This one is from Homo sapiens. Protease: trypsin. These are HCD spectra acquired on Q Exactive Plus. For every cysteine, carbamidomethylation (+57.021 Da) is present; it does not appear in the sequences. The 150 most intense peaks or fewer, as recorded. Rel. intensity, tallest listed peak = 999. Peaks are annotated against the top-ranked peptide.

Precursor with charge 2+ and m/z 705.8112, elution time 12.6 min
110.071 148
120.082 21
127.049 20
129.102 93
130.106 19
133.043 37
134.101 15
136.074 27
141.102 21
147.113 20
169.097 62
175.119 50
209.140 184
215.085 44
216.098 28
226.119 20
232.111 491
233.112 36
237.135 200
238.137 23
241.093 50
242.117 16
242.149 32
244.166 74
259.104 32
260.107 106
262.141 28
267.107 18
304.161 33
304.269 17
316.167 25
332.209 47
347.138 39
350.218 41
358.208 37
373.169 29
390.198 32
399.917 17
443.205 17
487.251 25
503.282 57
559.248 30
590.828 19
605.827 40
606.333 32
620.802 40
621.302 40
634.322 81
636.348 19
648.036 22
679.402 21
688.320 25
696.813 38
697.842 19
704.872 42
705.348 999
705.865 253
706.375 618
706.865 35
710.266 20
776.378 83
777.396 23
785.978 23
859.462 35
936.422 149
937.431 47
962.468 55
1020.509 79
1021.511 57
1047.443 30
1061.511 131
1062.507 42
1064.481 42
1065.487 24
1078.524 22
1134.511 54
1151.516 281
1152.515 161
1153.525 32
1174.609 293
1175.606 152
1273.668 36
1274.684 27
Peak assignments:
immonium F	120.082
y1-H2O	129.102
y1-H2O isotope	130.106
a1	133.043
y1	147.113
a2	232.111
a2 isotope	233.112
y2	244.166
b2	260.107
b3	347.138
y3	358.208
y4	487.251
y5	634.322
precursor-H2O²⁺	696.813
y8	936.422
y8 isotope	937.431
y9	1064.481
y9 isotope	1065.487
y10	1151.516
y10 isotope	1152.515
y10 2nd isotope	1153.525
Leading candidate: CVSQCAAFENPK (near certain, 99%)
Modified residues: only the fixed ones | Molecular formula: C58H91N17O20S2 | Theoretical neutral mass: 1409.6068 Da | Precursor error: +0.8 ppm | Backbone bonds with an ion: 8 of 11 | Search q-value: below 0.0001 | Source protein: Breast cancer type 1 susceptibility protein (BRCA1, P38398) | Position in protein: 801-812 | Taxon: Homo sapiens | Residues whose order the peaks leave open: C1-V2, C5-A7